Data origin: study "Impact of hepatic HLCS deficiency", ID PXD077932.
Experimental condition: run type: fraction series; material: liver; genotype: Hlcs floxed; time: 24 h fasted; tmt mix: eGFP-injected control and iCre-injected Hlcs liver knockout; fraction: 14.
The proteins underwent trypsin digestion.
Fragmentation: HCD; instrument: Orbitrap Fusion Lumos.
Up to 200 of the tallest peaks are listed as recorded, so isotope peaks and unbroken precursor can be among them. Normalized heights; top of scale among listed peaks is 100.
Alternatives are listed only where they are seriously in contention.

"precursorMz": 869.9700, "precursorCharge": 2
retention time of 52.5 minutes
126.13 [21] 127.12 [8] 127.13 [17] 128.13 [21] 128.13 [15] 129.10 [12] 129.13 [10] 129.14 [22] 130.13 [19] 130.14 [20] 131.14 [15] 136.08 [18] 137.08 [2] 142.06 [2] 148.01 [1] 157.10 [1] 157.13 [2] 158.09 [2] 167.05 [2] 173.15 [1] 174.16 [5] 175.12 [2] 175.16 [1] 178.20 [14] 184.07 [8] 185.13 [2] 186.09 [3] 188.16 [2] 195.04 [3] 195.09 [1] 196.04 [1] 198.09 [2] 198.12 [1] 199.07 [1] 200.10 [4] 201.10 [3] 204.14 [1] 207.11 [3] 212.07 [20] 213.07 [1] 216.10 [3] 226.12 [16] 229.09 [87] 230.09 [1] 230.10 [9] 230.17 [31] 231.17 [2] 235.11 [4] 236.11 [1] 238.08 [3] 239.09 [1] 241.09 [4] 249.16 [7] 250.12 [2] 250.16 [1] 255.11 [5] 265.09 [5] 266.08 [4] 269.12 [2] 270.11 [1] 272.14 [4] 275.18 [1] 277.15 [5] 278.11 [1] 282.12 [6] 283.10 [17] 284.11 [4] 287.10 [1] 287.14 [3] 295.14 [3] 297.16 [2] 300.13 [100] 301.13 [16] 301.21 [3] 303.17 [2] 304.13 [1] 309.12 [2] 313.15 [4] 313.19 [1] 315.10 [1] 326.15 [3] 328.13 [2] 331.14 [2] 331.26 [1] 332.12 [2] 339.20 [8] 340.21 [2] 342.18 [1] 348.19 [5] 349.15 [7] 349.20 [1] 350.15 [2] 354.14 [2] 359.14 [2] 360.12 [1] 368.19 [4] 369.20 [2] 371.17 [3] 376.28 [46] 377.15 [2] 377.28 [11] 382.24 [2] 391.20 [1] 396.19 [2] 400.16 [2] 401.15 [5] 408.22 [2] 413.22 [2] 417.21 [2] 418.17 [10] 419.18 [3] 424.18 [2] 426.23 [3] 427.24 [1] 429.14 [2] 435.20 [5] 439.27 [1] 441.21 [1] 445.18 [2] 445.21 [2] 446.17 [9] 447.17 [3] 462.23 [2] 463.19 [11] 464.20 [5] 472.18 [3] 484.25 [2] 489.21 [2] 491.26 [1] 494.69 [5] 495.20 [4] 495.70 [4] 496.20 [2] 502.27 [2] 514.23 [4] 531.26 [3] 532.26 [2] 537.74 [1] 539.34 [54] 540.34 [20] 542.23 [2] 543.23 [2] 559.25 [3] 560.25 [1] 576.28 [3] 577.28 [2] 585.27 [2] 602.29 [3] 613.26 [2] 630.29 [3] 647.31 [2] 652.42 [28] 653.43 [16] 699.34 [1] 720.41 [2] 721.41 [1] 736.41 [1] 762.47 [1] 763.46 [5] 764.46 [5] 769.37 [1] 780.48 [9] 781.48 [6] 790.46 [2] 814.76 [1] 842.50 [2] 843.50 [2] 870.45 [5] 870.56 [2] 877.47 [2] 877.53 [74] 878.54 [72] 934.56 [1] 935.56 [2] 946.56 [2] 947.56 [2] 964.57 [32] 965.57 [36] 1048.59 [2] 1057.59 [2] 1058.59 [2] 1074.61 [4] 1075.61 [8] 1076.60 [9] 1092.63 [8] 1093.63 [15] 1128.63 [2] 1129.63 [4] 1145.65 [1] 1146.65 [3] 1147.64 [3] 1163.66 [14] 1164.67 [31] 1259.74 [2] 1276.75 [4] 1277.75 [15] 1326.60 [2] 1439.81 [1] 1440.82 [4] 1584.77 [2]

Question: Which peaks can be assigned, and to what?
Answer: 376.28 is y_1 +K(+229.16) | 539.34 is y_2 +Y | 652.42 is y_3 +L | 780.48 is y_4 +Q | 877.53 is y_5 +P | 964.57 is y_6 +S | 1092.63 is y_7 +Q | 1163.66 is y_8 +A | 1276.75 is y_9 +L | 1439.81 is y_10 +Y | 720.41 is y_10²⁺ | 229.09 is b_2 +NN | 300.13 is b_3 +A | 463.19 is b_4 +Y | 576.28 is b_5 +L | 647.31 is b_6 +A | 762.47 is y_4-H2O | 763.46 is y_4-NH3 | 946.56 is y_6-H2O | 1074.61 is y_7-H2O | 1075.61 is y_7-NH3 | 1145.65 is y_8-H2O | 212.07 is b_2-NH3 | 282.12 is b_3-H2O | 283.10 is b_3-NH3 | 445.18 is b_4-H2O | 446.17 is b_4-NH3 | 559.25 is b_5-NH3 | 630.29 is b_6-NH3 | 201.10 is a_2 | 272.14 is a_3 | 435.20 is a_4 | 157.13 is LA-CO internal | 158.09 is NA-CO internal | 185.13 is LA internal | 186.09 is NA internal | 198.09 is QS-H2O internal | 198.12 is PQ-CO internal | 200.10 is AQ internal | 207.11 is AY-CO internal | 216.10 is QS internal | 226.12 is PQ internal | 235.11 is AY internal | 249.16 is YL-CO internal | 269.12 is AQS-H2O internal | 277.15 is YL internal | 287.14 is AQS internal | 295.14 is QSP-H2O internal | 313.15 is QSP internal | 313.19 is LAQ internal | 339.20 is PQL internal | 348.19 is AYL internal | 349.15 is NAY internal | 426.23 is SPQL internal | 441.21 is QSPQ internal | 462.23 is NAYL internal | 502.27 is PQLY internal | 136.08 is Imm-Y | 230.17 is intact tag | 126.13 is reporter | 127.12 is reporter | 127.13 is reporter | 128.13 is reporter | 128.13 is reporter | 129.13 is reporter | 129.14 is reporter | 130.13 is reporter | 130.14 is reporter | 131.14 is reporter | 137.08 is Imm-Y iso1 | 213.07 is b_2-NH3 iso1 | 230.10 is b_2 iso1 | 231.17 is intact tag iso1 | 236.11 is AY internal iso1 | 250.16 is YL-CO internal iso1 | 284.11 is b_3-NH3 iso1 | 301.13 is b_3 iso1 | 340.21 is PQL internal iso1 | 349.20 is AYL internal iso1 | 350.15 is NAY internal iso1 | 377.28 is y_1 iso1 | 427.24 is SPQL internal iso1 | 447.17 is b_4-NH3 iso1 | 464.20 is b_4 iso1 | 540.34 is y_2 iso1 | 560.25 is b_5-NH3 iso1 | 577.28 is b_5 iso1 | 653.43 is y_3 iso1 | 764.46 is y_4-NH3 iso1 | 781.48 is y_4 iso1 | 878.54 is y_5 iso1 | 965.57 is y_6 iso1 | 1076.60 is y_7-NH3 iso1

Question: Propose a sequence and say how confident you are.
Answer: NNAYLAQSPQLYK(+229.16) [near certain]

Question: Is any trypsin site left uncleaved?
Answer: Missed cleavages: none.

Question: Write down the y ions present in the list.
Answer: y1, y2, y3, y4, y5, y6, y7, y8, y9 and y10.

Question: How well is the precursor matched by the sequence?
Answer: The expected m/z is 869.9699, making the error +0.1 ppm.